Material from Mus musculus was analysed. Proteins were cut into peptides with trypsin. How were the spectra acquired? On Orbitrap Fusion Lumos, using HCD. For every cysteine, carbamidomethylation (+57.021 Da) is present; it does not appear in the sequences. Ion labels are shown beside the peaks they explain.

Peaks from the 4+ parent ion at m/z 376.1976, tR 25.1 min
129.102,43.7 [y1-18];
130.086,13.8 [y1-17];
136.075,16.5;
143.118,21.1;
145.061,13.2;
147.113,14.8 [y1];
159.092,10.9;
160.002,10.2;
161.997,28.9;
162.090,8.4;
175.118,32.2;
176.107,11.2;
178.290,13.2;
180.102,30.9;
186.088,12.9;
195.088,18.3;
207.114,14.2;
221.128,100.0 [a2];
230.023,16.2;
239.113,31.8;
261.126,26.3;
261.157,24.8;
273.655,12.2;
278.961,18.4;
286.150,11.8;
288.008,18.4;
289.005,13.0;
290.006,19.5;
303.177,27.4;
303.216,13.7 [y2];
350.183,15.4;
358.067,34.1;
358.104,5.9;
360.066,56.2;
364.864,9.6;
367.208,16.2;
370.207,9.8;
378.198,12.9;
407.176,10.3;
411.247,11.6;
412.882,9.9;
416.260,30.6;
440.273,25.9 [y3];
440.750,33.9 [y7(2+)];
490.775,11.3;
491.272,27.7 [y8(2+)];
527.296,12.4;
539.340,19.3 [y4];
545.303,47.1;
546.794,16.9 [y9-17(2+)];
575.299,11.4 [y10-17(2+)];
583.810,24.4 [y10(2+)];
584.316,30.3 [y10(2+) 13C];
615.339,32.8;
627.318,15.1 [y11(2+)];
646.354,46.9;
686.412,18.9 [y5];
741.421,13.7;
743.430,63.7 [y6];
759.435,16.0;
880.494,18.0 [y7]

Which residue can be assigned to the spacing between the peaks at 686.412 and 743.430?
The peaks are 57.018 apart, matching glycine (G) with residue mass 57.021.

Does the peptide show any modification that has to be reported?
No, none to report.

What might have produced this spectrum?
1. TFSGQTHGFVHRK, 99%

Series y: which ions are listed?
y1, y2, y3, y4, y5, y6, y7, y8, y10 and y11.

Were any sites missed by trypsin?
1 in total, after R12.

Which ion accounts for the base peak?
For m/z 221.128, the assignment is a2: the first 2 residues (TF), charge 1+, minus CO.

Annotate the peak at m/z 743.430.
The ion y6 accounts for m/z 743.430: the last 6 residues (GFVHRK), charge 1+.